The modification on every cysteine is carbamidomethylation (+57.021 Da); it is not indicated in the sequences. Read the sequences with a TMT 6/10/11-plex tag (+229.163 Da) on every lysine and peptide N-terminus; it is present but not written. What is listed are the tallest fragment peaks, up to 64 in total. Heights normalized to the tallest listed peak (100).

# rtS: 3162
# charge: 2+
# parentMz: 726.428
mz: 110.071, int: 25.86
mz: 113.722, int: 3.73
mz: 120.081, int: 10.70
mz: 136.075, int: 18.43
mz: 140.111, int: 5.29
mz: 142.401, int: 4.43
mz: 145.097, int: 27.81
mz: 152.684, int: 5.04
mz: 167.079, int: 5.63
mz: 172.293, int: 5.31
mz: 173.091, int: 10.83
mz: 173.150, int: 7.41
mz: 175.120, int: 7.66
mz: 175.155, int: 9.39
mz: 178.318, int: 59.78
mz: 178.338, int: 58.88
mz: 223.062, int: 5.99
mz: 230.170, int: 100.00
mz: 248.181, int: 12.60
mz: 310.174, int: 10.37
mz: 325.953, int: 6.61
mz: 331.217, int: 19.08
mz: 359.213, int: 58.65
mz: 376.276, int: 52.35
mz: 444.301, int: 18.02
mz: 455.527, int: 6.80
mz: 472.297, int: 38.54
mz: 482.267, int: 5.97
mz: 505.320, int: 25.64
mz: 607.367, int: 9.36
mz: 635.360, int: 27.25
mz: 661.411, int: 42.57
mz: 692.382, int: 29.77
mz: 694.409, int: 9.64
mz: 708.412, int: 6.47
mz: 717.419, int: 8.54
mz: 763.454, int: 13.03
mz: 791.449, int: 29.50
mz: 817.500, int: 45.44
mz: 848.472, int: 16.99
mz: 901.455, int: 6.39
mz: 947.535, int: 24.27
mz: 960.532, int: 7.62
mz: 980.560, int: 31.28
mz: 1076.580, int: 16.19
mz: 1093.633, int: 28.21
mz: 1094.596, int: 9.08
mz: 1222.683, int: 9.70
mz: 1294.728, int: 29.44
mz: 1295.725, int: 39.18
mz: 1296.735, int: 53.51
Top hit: ELYGVGVEK
Probability: 99%
Modifications: only the fixed ones | Chemical formula: C61[13C]8H112N12[15N]2O19 | Monoisotopic mass: 1450.8437 Da | Bond coverage: 8 of 8 | From protein: Replication factor C subunit 3 (RFC3, P40938) | Location: 58-66 | Organism: Homo sapiens | Precursor neutral mass: 1450.841 Da | Order not shown by the fragments: none
Ions assigned:
376.276: y(1)+
505.320: y(2)+
661.411: y(4)+
817.500: y(6)+
980.560: y(7)+
1093.633: y(8)+
359.213: b(1)+
472.297: b(2)+
635.360: b(3)+
692.382: b(4)+
791.449: b(5)+
848.472: b(6)+
947.535: b(7)+
1076.580: b(8)+
482.267: y(7)-NH3++
331.217: a(1)+
444.301: a(2)+
607.367: a(3)+
763.454: a(5)+
717.419: parent-H2O++
136.075: immonium Y
230.170: tag ion

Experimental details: Sample: Homo sapiens. Sample conditions: material: cultured cells. Digestion protease: trypsin. Acquisition details: instrument Orbitrap Fusion Lumos, fragmentation HCD.